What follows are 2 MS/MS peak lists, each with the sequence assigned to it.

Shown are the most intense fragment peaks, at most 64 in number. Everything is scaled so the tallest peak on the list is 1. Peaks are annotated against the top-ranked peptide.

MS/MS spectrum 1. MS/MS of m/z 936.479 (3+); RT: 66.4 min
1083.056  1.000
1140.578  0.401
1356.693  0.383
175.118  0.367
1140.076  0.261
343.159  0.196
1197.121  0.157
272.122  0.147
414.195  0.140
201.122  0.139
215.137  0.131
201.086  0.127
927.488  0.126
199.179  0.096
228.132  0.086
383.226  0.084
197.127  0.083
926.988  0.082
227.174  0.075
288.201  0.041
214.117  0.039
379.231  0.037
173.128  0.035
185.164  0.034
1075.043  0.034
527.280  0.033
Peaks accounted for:
175.118  y1 +R
926.988  y16^2+
1083.056  y19^2+ +PNT
1140.578  y20^2+ +N(deam)
1197.121  y21^2+ +L
214.117  b3 +AAA
343.159  b4 +E
414.195  b5 +A
527.280  b6 +L
197.127  internal PV
201.086  internal AE
272.122  internal AAE
927.488  y16^2+ M+1
Peptide call: AAAEALN(deam)PNTPVSEIEDLVNSRPIER at M+1 0.85
Calculated mass: 2805.4145 Da
Bonds covered: 7 of 25

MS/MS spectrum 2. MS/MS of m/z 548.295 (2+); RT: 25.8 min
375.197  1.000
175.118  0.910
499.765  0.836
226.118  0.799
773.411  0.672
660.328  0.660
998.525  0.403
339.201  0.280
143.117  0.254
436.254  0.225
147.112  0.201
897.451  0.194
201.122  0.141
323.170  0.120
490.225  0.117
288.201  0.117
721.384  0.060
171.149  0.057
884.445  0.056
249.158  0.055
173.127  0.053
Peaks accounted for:
175.118  y1 +R
375.197  y3 +AE
490.225  y4 +D
660.328  y6 +IG
773.411  y7 +L
998.525  y9 +PQ
499.765  y9^2+
323.170  b3 +PPQ
436.254  b4 +L
721.384  b7 +IGD
884.445  y8-17
226.118  internal PQ
339.201  internal PQL
Peptide call: PPQLIGDAER 0.99
Calculated mass: 1094.5720 Da
Bonds covered: 6 of 9

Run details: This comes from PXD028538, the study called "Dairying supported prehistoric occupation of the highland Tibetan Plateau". Sample conditions: extract: SP3 protein extraction, tryptic peptides. The peptides result from digestion with trypsin. Instrument | Q Exactive.